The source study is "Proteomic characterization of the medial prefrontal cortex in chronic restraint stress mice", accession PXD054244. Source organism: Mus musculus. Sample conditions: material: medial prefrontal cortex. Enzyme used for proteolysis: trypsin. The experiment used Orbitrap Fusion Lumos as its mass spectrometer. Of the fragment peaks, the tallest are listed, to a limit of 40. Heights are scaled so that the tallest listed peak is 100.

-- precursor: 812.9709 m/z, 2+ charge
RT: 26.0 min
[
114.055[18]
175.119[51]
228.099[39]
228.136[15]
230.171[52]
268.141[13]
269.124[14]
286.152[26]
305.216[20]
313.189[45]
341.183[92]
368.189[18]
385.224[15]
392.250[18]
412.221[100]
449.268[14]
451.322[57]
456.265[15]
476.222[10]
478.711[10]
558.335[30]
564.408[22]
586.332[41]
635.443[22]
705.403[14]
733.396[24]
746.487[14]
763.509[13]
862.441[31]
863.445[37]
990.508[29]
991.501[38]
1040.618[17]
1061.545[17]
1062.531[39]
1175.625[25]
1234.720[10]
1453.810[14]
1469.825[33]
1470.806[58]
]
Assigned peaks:
451.322,y1 +K(+304.21)
564.408,y2 +I
635.443,y3 +A
763.509,y4 +Q
392.250,b1 +(+304.21)-S
449.268,b2 +G
586.332,b3 +H
733.396,b4 +F
862.441,b5 +E
990.508,b6 +Q
1061.545,b7 +A
746.487,y4-NH3
558.335,a3
705.403,a4
313.189,QAI internal
305.216,cleaved tag
ID: (+304.21)-SGHFEQAIK(+304.21)
Confidence: 99%
Other candidates: -
Calculated mass: 1623.9230 Da
Backbone bonds with an ion: 8 of 8
Organism: Mus musculus
Observed mass: 1623.927 Da
Residues whose order the peaks leave open: none